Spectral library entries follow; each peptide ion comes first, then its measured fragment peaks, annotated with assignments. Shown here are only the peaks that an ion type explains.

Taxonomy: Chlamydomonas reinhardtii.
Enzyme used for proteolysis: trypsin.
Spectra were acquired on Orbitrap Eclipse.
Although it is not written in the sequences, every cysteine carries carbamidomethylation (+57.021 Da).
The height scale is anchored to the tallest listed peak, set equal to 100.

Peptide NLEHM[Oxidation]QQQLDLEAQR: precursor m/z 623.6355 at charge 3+
200.139/32 (a2); 374.214/22 (y3)
440.686/13 (b7-NH3++); 449.198/31 (b7++)
503.258/39 (y4); 513.228/44 (b8++)
616.342/55 (y5); 627.283/10 (b10++)
641.272/11 (b5); 731.368/100 (y6)
769.330/12 (b6); 844.452/56 (y7)
897.388/19 (b7); 972.512/17 (y8)
1025.447/24 (b8)
ID confidence: almost certain

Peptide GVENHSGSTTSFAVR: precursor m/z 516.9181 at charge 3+
157.097/31 (b2); 175.119/33 (y1)
274.187/18 (y2); 340.690/11 (y6++)
345.224/53 (y3); 476.710/9 (b10-H2O++)
492.293/93 (y4); 579.325/100 (y5)
680.373/40 (y6); 750.316/9 (b8-H2O)
768.330/15 (b8); 869.376/9 (b9)
870.377/10 (b9 iso1)
ID confidence: almost certain

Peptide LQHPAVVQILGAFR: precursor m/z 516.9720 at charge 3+
175.119/10 (y1); 242.150/5 (b2)
282.169/7 (y5++); 322.187/6 (y2)
373.221/5 (b7++); 379.209/10 (b3)
405.225/4 (HPAV internal); 433.219/4 (y4-NH3)
437.250/17 (b8++); 450.246/100 (y4)
493.793/15 (b9++); 547.300/6 (b5)
563.330/66 (y5); 646.367/37 (b6)
676.414/35 (y6); 745.436/18 (b7)
787.446/4 (y7-NH3); 804.473/6 (y7)
873.494/38 (b8); 986.578/11 (b9)
ID confidence: almost certain

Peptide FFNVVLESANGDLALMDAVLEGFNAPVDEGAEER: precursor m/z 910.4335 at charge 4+
175.119/5 (y1); 243.134/4 (LE internal)
267.149/8 (a2); 286.140/4 (GDL internal)
295.144/5 (b2); 304.161/7 (y2)
312.155/6 (PVD internal); 318.112/5 (MDA internal)
319.140/5 (GFN internal); 360.159/4 (LMD internal)
409.187/9 (b3); 433.205/5 (y3)
480.260/5 (a4); 501.230/31 (y9++)
508.256/16 (b4); 536.748/10 (y10++)
561.262/16 (y5); 593.771/5 (y11++)
607.324/20 (b5); 690.305/19 (y6)
703.380/4 (b6-NH3); 720.407/8 (b6)
760.335/8 (y14++); 805.332/18 (y7)
816.877/11 (y15++); 832.423/6 (b7-NH3)
849.450/14 (b7); 904.400/10 (y8)
919.448/6 (b8-NH3); 936.479/5 (b8)
1001.452/100 (y9); 1024.964/5 (y19++)
1072.489/24 (y10); 1161.555/5 (b11-NH3)
1186.532/19 (y11); 1293.611/8 (b12)
1390.623/15 (y13); 1460.717/6 (b14-NH3)
1477.730/10 (b14); 1519.666/8 (y14)
1632.745/5 (y15)
ID confidence: highly likely